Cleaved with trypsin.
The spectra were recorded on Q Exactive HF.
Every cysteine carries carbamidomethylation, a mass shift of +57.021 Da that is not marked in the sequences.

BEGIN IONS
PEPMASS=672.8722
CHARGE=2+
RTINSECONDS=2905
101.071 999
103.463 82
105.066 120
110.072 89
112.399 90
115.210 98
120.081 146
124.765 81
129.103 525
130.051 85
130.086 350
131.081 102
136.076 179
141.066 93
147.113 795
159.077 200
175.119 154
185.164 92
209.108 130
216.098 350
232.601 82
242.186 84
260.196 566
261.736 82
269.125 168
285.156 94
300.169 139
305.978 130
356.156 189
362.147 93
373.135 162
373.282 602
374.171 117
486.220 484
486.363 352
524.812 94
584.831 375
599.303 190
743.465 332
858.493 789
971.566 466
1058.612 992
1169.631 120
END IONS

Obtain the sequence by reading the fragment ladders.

The 2+ precursor at m/z 672.8722 corresponds to a neutral mass of 1343.730 Da.

y ions, from the C-terminus, starting at water plus a proton (19.018):
y1 147.113: +128.095 = K
y2 260.196: +113.083 = L/I
y3 373.282: +113.086 = L/I
y4 486.363: +113.081 = L/I
y6 743.465: +257.102 = possibly A + W, or C(+57.02) + P, or E + Q
y7 858.493: +115.028 = D
y8 971.566: +113.073 = L/I
y9 1058.612: +87.046 = S
Whole peptide (MH+) minus the last y ion: 286.13 = a stretch that the mass alone does not identify

Stepping through the b ions from the N-terminus, beginning from a proton (1.007):
b2 159.077: +158.070 = possibly A + S, or G + T
b4 374.171: +215.094 = possibly N + T, or Q + S

From b 159.077, y 1058.612 and the neutral mass: 128.06 = Q

That gives <158.070>QSLD<257.102>LLLK; these steps do not settle the rest. L is written for L/I.

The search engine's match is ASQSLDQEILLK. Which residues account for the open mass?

158.070: AS, 158.069 by calculation
257.102: QE, 257.101 by calculation
The whole peptide comes to 1343.730 Da, against 1343.730 measured.

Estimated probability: 99%
Ions assigned: 101.071 immonium Q, 129.103 y1-H2O, 130.086 y1-NH3, 131.081 a2, 141.066 b2-H2O, 147.113 y1, 159.077 b2, 216.098 int SQ, 242.186 y2-H2O, 260.196 y2, 269.125 b3-H2O, 356.156 b4-H2O, 373.135 int DQE, 373.282 y3, 374.171 b4, 486.220 int LDQE, 486.363 y4, 584.831 y10-H2O++, 743.465 y6, 858.493 y7, 971.566 y8, 1058.612 y9, 1169.631 y10-NH3